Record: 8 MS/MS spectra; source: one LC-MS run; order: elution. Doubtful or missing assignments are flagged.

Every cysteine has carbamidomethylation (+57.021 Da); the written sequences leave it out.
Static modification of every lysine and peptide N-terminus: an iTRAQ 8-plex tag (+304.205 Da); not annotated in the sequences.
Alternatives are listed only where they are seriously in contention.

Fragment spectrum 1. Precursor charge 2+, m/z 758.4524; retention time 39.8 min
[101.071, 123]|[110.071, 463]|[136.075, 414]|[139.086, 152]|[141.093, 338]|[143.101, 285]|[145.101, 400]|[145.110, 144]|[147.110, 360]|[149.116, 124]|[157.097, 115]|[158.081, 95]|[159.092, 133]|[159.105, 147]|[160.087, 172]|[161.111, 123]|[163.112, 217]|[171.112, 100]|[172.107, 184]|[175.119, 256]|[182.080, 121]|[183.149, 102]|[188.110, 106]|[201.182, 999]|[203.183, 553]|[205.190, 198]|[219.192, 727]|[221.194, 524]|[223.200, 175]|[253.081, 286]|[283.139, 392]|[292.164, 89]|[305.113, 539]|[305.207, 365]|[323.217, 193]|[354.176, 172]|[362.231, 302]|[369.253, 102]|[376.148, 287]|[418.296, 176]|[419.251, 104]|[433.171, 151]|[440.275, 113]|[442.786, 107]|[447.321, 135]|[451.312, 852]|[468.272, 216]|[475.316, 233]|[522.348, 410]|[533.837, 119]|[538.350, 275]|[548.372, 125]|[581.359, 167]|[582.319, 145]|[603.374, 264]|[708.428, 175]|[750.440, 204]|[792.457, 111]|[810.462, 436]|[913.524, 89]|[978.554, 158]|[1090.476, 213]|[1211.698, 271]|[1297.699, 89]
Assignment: GLQFIDSK
Probability correct: 50%
Close rivals: GLQFLDSK (prob. 50%)
I/L variants: identical fragment masses.
Marked peaks (top candidate):
[101.071, 123] = Q immonium|[110.071, 463] = none|[136.075, 414] = none|[139.086, 152] = none|[141.093, 338] = none|[143.101, 285] = none|[145.101, 400] = none|[145.110, 144] = none|[147.110, 360] = none|[149.116, 124] = none|[157.097, 115] = none|[158.081, 95] = none|[159.092, 133] = none|[159.105, 147] = none|[160.087, 172] = none|[161.111, 123] = none|[163.112, 217] = none|[171.112, 100] = none|[172.107, 184] = none|[175.119, 256] = none|[182.080, 121] = none|[183.149, 102] = none|[188.110, 106] = none|[201.182, 999] = none|[203.183, 553] = none|[205.190, 198] = none|[219.192, 727] = none|[221.194, 524] = none|[223.200, 175] = none|[253.081, 286] = none|[283.139, 392] = none|[292.164, 89] = none|[305.113, 539] = none|[305.207, 365] = none|[323.217, 193] = none|[354.176, 172] = none|[362.231, 302] = b1|[369.253, 102] = none|[376.148, 287] = none|[418.296, 176] = none|[419.251, 104] = none|[433.171, 151] = none|[440.275, 113] = none|[442.786, 107] = none|[447.321, 135] = a2|[451.312, 852] = y1|[468.272, 216] = none|[475.316, 233] = b2|[522.348, 410] = none|[533.837, 119] = none|[538.350, 275] = y2|[548.372, 125] = none|[581.359, 167] = none|[582.319, 145] = none|[603.374, 264] = b3|[708.428, 175] = none|[750.440, 204] = b4|[792.457, 111] = none|[810.462, 436] = none|[913.524, 89] = y5|[978.554, 158] = b6|[1090.476, 213] = none|[1211.698, 271] = none|[1297.699, 89] = none

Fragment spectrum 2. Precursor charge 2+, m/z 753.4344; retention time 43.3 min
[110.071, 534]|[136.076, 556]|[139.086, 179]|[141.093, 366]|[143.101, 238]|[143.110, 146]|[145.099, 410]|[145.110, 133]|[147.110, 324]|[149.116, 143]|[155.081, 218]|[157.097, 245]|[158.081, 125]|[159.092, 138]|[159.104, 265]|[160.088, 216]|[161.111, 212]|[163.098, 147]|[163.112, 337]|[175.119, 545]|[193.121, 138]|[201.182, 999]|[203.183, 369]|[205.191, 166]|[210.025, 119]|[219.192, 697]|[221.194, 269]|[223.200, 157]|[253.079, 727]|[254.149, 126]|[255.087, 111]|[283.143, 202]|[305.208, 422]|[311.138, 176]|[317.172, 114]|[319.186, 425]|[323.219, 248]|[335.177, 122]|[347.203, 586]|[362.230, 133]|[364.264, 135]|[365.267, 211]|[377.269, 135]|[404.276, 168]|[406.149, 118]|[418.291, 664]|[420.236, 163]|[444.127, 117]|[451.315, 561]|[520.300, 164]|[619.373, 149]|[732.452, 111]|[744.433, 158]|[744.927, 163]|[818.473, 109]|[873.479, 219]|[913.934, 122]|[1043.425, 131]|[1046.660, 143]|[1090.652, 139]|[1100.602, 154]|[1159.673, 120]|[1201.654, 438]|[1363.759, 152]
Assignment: TNINAIIDATR
Probability correct: 75%
Marked peaks:
[110.071, 534] = none|[136.076, 556] = none|[139.086, 179] = none|[141.093, 366] = none|[143.101, 238] = none|[143.110, 146] = none|[145.099, 410] = none|[145.110, 133] = none|[147.110, 324] = none|[149.116, 143] = none|[155.081, 218] = none|[157.097, 245] = none|[158.081, 125] = none|[159.092, 138] = none|[159.104, 265] = none|[160.088, 216] = none|[161.111, 212] = none|[163.098, 147] = none|[163.112, 337] = none|[175.119, 545] = y1|[193.121, 138] = none|[201.182, 999] = none|[203.183, 369] = none|[205.191, 166] = none|[210.025, 119] = none|[219.192, 697] = none|[221.194, 269] = none|[223.200, 157] = none|[253.079, 727] = none|[254.149, 126] = none|[255.087, 111] = none|[283.143, 202] = none|[305.208, 422] = none|[311.138, 176] = none|[317.172, 114] = none|[319.186, 425] = none|[323.219, 248] = none|[335.177, 122] = none|[347.203, 586] = y3|[362.230, 133] = none|[364.264, 135] = none|[365.267, 211] = none|[377.269, 135] = none|[404.276, 168] = none|[406.149, 118] = none|[418.291, 664] = none|[420.236, 163] = none|[444.127, 117] = none|[451.315, 561] = none|[520.300, 164] = b2|[619.373, 149] = none|[732.452, 111] = none|[744.433, 158] = p-H2O²⁺|[744.927, 163] = p-NH3²⁺|[818.473, 109] = b5|[873.479, 219] = y8|[913.934, 122] = none|[1043.425, 131] = none|[1046.660, 143] = none|[1090.652, 139] = none|[1100.602, 154] = y10|[1159.673, 120] = b8|[1201.654, 438] = none|[1363.759, 152] = none

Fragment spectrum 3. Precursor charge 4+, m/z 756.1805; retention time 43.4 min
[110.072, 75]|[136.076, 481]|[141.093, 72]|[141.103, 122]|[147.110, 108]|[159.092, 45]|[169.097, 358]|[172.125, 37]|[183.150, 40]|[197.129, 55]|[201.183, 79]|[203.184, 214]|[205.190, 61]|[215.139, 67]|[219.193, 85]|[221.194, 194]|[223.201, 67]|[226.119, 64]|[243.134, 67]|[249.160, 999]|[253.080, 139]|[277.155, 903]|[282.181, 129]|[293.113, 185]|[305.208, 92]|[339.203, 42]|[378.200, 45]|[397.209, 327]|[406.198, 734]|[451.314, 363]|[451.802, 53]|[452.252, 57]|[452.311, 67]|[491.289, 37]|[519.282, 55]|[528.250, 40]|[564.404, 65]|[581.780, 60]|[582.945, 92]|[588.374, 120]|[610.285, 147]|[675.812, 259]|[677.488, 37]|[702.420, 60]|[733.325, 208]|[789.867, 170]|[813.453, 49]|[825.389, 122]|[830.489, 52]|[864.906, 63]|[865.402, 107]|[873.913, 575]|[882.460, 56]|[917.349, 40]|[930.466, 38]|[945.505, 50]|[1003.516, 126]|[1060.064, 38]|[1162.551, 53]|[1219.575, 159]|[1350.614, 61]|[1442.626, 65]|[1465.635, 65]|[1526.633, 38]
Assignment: GHNPEIVERPTDNIELPQLIK at M+1
Probability correct: 65%
Marked peaks:
[110.072, 75] = H immonium|[136.076, 481] = none|[141.093, 72] = none|[141.103, 122] = none|[147.110, 108] = none|[159.092, 45] = none|[169.097, 358] = none|[172.125, 37] = none|[183.150, 40] = none|[197.129, 55] = none|[201.183, 79] = none|[203.184, 214] = none|[205.190, 61] = none|[215.139, 67] = none|[219.193, 85] = none|[221.194, 194] = none|[223.201, 67] = none|[226.119, 64] = none|[243.134, 67] = none|[249.160, 999] = none|[253.080, 139] = none|[277.155, 903] = none|[282.181, 129] = none|[293.113, 185] = none|[305.208, 92] = none|[339.203, 42] = none|[378.200, 45] = none|[397.209, 327] = none|[406.198, 734] = none|[451.314, 363] = y1|[451.802, 53] = y5²⁺|[452.252, 57] = none|[452.311, 67] = none|[491.289, 37] = none|[519.282, 55] = none|[528.250, 40] = none|[564.404, 65] = y2|[581.780, 60] = none|[582.945, 92] = none|[588.374, 120] = none|[610.285, 147] = none|[675.812, 259] = none|[677.488, 37] = y3|[702.420, 60] = none|[733.325, 208] = none|[789.867, 170] = none|[813.453, 49] = none|[825.389, 122] = none|[830.489, 52] = none|[864.906, 63] = none|[865.402, 107] = none|[873.913, 575] = none|[882.460, 56] = b13²⁺|[917.349, 40] = none|[930.466, 38] = b14-NH3²⁺|[945.505, 50] = none|[1003.516, 126] = b15²⁺|[1060.064, 38] = b16²⁺|[1162.551, 53] = none|[1219.575, 159] = none|[1350.614, 61] = none|[1442.626, 65] = none|[1465.635, 65] = none|[1526.633, 38] = none

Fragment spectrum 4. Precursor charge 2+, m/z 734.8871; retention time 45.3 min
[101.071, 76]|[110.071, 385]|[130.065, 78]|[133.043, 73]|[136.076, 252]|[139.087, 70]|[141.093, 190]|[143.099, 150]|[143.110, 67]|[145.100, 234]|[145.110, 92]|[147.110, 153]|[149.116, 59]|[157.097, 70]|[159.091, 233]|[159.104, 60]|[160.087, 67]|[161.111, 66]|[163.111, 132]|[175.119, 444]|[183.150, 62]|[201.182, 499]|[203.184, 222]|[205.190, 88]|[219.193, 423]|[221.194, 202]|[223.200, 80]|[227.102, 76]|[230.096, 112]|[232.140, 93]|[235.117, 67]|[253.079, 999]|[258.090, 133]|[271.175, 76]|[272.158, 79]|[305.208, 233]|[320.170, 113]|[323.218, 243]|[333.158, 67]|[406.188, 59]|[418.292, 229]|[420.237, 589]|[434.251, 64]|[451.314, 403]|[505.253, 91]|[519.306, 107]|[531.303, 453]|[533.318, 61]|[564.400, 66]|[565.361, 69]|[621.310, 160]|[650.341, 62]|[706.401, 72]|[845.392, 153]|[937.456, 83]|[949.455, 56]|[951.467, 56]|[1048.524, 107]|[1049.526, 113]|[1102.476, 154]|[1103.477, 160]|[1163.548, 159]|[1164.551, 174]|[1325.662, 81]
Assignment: DVMTADGWLR at M+1
Probability correct: 99%
Marked peaks:
[101.071, 76] = none|[110.071, 385] = none|[130.065, 78] = none|[133.043, 73] = none|[136.076, 252] = none|[139.087, 70] = none|[141.093, 190] = none|[143.099, 150] = none|[143.110, 67] = none|[145.100, 234] = none|[145.110, 92] = none|[147.110, 153] = none|[149.116, 59] = none|[157.097, 70] = none|[159.091, 233] = W immonium|[159.104, 60] = none|[160.087, 67] = none|[161.111, 66] = none|[163.111, 132] = none|[175.119, 444] = y1|[183.150, 62] = none|[201.182, 499] = none|[203.184, 222] = none|[205.190, 88] = none|[219.193, 423] = none|[221.194, 202] = none|[223.200, 80] = none|[227.102, 76] = none|[230.096, 112] = none|[232.140, 93] = none|[235.117, 67] = none|[253.079, 999] = none|[258.090, 133] = none|[271.175, 76] = y2-NH3|[272.158, 79] = none|[305.208, 233] = none|[320.170, 113] = none|[323.218, 243] = none|[333.158, 67] = none|[406.188, 59] = none|[418.292, 229] = none|[420.237, 589] = b1|[434.251, 64] = none|[451.314, 403] = none|[505.253, 91] = none|[519.306, 107] = b2|[531.303, 453] = y4|[533.318, 61] = none|[564.400, 66] = none|[565.361, 69] = none|[621.310, 160] = none|[650.341, 62] = b3|[706.401, 72] = none|[845.392, 153] = none|[937.456, 83] = b6|[949.455, 56] = y8|[951.467, 56] = none|[1048.524, 107] = y9|[1049.526, 113] = y9 isotope|[1102.476, 154] = none|[1103.477, 160] = none|[1163.548, 159] = none|[1164.551, 174] = none|[1325.662, 81] = none

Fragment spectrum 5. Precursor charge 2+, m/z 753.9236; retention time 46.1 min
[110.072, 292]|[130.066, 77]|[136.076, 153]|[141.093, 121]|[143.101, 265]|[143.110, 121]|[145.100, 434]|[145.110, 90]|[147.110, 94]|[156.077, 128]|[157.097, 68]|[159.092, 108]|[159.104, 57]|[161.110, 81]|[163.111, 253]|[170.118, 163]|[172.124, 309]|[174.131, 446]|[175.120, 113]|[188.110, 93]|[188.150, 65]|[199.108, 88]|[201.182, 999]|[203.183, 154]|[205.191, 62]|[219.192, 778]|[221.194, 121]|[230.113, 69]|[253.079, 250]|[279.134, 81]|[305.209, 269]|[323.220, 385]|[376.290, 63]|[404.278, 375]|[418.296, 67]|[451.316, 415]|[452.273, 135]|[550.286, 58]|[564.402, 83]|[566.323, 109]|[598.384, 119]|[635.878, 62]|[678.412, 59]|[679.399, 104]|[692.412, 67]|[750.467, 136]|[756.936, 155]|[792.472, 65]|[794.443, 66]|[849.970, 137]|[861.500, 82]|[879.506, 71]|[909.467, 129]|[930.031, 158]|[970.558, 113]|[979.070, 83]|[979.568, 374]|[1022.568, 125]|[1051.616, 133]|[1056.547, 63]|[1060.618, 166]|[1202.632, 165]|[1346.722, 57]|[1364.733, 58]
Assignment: FNLDDFK
Probability correct: 65%
Marked peaks:
[110.072, 292] = none|[130.066, 77] = none|[136.076, 153] = none|[141.093, 121] = none|[143.101, 265] = none|[143.110, 121] = none|[145.100, 434] = none|[145.110, 90] = none|[147.110, 94] = none|[156.077, 128] = none|[157.097, 68] = none|[159.092, 108] = none|[159.104, 57] = none|[161.110, 81] = none|[163.111, 253] = none|[170.118, 163] = none|[172.124, 309] = none|[174.131, 446] = none|[175.120, 113] = none|[188.110, 93] = none|[188.150, 65] = none|[199.108, 88] = none|[201.182, 999] = none|[203.183, 154] = none|[205.191, 62] = none|[219.192, 778] = none|[221.194, 121] = none|[230.113, 69] = none|[253.079, 250] = none|[279.134, 81] = none|[305.209, 269] = intact tag|[323.220, 385] = none|[376.290, 63] = none|[404.278, 375] = none|[418.296, 67] = none|[451.316, 415] = y1|[452.273, 135] = b1|[550.286, 58] = none|[564.402, 83] = none|[566.323, 109] = b2|[598.384, 119] = y2|[635.878, 62] = none|[678.412, 59] = none|[679.399, 104] = b3|[692.412, 67] = none|[750.467, 136] = none|[756.936, 155] = none|[792.472, 65] = none|[794.443, 66] = b4|[849.970, 137] = none|[861.500, 82] = none|[879.506, 71] = none|[909.467, 129] = b5|[930.031, 158] = none|[970.558, 113] = none|[979.070, 83] = none|[979.568, 374] = none|[1022.568, 125] = none|[1051.616, 133] = none|[1056.547, 63] = b6|[1060.618, 166] = none|[1202.632, 165] = none|[1346.722, 57] = none|[1364.733, 58] = none

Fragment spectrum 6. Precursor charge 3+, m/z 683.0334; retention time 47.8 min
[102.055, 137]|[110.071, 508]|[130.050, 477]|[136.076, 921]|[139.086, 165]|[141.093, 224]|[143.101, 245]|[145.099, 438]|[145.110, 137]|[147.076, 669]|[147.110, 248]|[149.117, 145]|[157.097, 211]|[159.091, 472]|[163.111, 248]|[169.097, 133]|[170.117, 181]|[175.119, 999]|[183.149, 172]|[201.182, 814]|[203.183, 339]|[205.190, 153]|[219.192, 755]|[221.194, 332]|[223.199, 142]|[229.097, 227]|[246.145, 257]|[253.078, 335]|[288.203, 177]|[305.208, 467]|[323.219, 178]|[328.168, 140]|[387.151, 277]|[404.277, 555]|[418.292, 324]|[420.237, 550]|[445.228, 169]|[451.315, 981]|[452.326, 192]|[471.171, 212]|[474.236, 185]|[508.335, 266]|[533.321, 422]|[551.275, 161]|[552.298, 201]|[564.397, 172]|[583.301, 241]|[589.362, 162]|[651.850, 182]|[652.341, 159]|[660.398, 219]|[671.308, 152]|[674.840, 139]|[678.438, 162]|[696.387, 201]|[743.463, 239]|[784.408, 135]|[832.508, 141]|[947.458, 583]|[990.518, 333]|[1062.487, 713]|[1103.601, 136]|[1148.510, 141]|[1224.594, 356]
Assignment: VNAASDQLQAAVTPMVQ
Probability correct: 90%
Marked peaks:
[102.055, 137] = none|[110.071, 508] = none|[130.050, 477] = y1-NH3|[136.076, 921] = none|[139.086, 165] = none|[141.093, 224] = none|[143.101, 245] = none|[145.099, 438] = none|[145.110, 137] = none|[147.076, 669] = y1|[147.110, 248] = none|[149.117, 145] = none|[157.097, 211] = none|[159.091, 472] = none|[163.111, 248] = none|[169.097, 133] = none|[170.117, 181] = none|[175.119, 999] = none|[183.149, 172] = none|[201.182, 814] = none|[203.183, 339] = none|[205.190, 153] = none|[219.192, 755] = none|[221.194, 332] = none|[223.199, 142] = none|[229.097, 227] = none|[246.145, 257] = y2|[253.078, 335] = none|[288.203, 177] = none|[305.208, 467] = none|[323.219, 178] = none|[328.168, 140] = none|[387.151, 277] = none|[404.277, 555] = b1|[418.292, 324] = none|[420.237, 550] = none|[445.228, 169] = none|[451.315, 981] = none|[452.326, 192] = none|[471.171, 212] = none|[474.236, 185] = y4|[508.335, 266] = none|[533.321, 422] = none|[551.275, 161] = none|[552.298, 201] = none|[564.397, 172] = none|[583.301, 241] = none|[589.362, 162] = b3|[651.850, 182] = none|[652.341, 159] = none|[660.398, 219] = b4|[671.308, 152] = none|[674.840, 139] = none|[678.438, 162] = none|[696.387, 201] = none|[743.463, 239] = none|[784.408, 135] = none|[832.508, 141] = none|[947.458, 583] = none|[990.518, 333] = b7|[1062.487, 713] = none|[1103.601, 136] = b8|[1148.510, 141] = none|[1224.594, 356] = none

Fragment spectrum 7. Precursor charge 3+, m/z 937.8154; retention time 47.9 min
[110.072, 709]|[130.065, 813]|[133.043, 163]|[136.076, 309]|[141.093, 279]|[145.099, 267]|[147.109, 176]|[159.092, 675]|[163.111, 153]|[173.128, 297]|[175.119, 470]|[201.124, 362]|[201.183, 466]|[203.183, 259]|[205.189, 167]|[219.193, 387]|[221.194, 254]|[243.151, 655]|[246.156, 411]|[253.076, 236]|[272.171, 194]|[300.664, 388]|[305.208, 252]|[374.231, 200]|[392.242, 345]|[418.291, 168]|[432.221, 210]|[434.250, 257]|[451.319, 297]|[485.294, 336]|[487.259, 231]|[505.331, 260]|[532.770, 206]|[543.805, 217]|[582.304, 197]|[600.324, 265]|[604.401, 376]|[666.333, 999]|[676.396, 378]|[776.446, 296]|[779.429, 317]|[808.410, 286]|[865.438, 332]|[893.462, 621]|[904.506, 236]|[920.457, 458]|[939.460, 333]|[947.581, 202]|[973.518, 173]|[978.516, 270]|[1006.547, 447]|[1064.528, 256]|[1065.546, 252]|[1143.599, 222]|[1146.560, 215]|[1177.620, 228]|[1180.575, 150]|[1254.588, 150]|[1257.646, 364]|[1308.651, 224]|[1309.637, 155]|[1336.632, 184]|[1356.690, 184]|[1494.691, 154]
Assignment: SLVGDQCLMFVNHLNLPHGEAR
Probability correct: 99%
Marked peaks:
[110.072, 709] = H immonium|[130.065, 813] = none|[133.043, 163] = C(cam) immonium|[136.076, 309] = none|[141.093, 279] = none|[145.099, 267] = none|[147.109, 176] = none|[159.092, 675] = none|[163.111, 153] = none|[173.128, 297] = none|[175.119, 470] = y1|[201.124, 362] = none|[201.183, 466] = none|[203.183, 259] = none|[205.189, 167] = none|[219.193, 387] = none|[221.194, 254] = none|[243.151, 655] = none|[246.156, 411] = y2|[253.076, 236] = none|[272.171, 194] = none|[300.664, 388] = none|[305.208, 252] = none|[374.231, 200] = none|[392.242, 345] = b1|[418.291, 168] = none|[432.221, 210] = y4|[434.250, 257] = none|[451.319, 297] = none|[485.294, 336] = none|[487.259, 231] = none|[505.331, 260] = b2|[532.770, 206] = none|[543.805, 217] = none|[582.304, 197] = none|[600.324, 265] = none|[604.401, 376] = b3|[666.333, 999] = y6|[676.396, 378] = none|[776.446, 296] = b5|[779.429, 317] = y7|[808.410, 286] = none|[865.438, 332] = none|[893.462, 621] = y8|[904.506, 236] = b6|[920.457, 458] = none|[939.460, 333] = none|[947.581, 202] = none|[973.518, 173] = none|[978.516, 270] = none|[1006.547, 447] = y9|[1064.528, 256] = b7|[1065.546, 252] = none|[1143.599, 222] = y10|[1146.560, 215] = none|[1177.620, 228] = b8|[1180.575, 150] = none|[1254.588, 150] = none|[1257.646, 364] = y11|[1308.651, 224] = b9|[1309.637, 155] = none|[1336.632, 184] = none|[1356.690, 184] = none|[1494.691, 154] = none

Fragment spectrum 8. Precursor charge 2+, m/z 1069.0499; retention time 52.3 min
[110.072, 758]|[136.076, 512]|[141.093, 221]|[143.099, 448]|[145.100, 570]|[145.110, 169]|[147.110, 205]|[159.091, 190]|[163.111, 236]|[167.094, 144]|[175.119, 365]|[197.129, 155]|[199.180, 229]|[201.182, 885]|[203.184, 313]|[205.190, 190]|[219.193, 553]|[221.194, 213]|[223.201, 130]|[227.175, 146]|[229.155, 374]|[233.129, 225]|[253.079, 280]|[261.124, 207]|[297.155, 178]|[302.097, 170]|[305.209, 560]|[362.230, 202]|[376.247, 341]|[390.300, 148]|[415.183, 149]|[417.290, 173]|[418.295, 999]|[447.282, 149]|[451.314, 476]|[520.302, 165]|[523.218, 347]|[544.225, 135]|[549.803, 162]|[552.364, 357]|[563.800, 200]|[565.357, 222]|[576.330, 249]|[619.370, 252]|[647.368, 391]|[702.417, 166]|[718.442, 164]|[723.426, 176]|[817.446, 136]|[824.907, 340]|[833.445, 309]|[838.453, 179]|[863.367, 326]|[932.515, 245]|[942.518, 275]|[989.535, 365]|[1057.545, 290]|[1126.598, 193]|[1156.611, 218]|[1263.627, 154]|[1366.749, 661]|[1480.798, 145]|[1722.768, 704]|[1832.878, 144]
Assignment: GTGVVTNILDNMNEAER
Probability correct: 80%
Marked peaks:
[110.072, 758] = none|[136.076, 512] = none|[141.093, 221] = none|[143.099, 448] = none|[145.100, 570] = none|[145.110, 169] = none|[147.110, 205] = none|[159.091, 190] = none|[163.111, 236] = none|[167.094, 144] = none|[175.119, 365] = y1|[197.129, 155] = none|[199.180, 229] = none|[201.182, 885] = none|[203.184, 313] = none|[205.190, 190] = none|[219.193, 553] = none|[221.194, 213] = none|[223.201, 130] = none|[227.175, 146] = none|[229.155, 374] = none|[233.129, 225] = none|[253.079, 280] = none|[261.124, 207] = none|[297.155, 178] = none|[302.097, 170] = none|[305.209, 560] = intact tag|[362.230, 202] = b1|[376.247, 341] = none|[390.300, 148] = none|[415.183, 149] = none|[417.290, 173] = none|[418.295, 999] = none|[447.282, 149] = none|[451.314, 476] = none|[520.302, 165] = b3|[523.218, 347] = none|[544.225, 135] = none|[549.803, 162] = none|[552.364, 357] = none|[563.800, 200] = none|[565.357, 222] = none|[576.330, 249] = none|[619.370, 252] = b4|[647.368, 391] = none|[702.417, 166] = none|[718.442, 164] = b5|[723.426, 176] = none|[817.446, 136] = none|[824.907, 340] = none|[833.445, 309] = none|[838.453, 179] = none|[863.367, 326] = y7|[932.515, 245] = none|[942.518, 275] = none|[989.535, 365] = none|[1057.545, 290] = none|[1126.598, 193] = none|[1156.611, 218] = none|[1263.627, 154] = none|[1366.749, 661] = none|[1480.798, 145] = none|[1722.768, 704] = none|[1832.878, 144] = none

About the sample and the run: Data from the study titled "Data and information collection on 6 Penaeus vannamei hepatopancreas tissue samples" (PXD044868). Sample from Penaeus vannamei. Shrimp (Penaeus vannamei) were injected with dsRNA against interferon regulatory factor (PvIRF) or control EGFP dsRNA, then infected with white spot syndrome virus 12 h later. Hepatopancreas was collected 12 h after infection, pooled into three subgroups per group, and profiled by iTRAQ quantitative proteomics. Recorded for this sample: material: hepatopancreas; treatment: white spot syndrome virus infection; time: 12 h post infection. The peptides result from digestion with trypsin. The instrument was Q Exactive HF.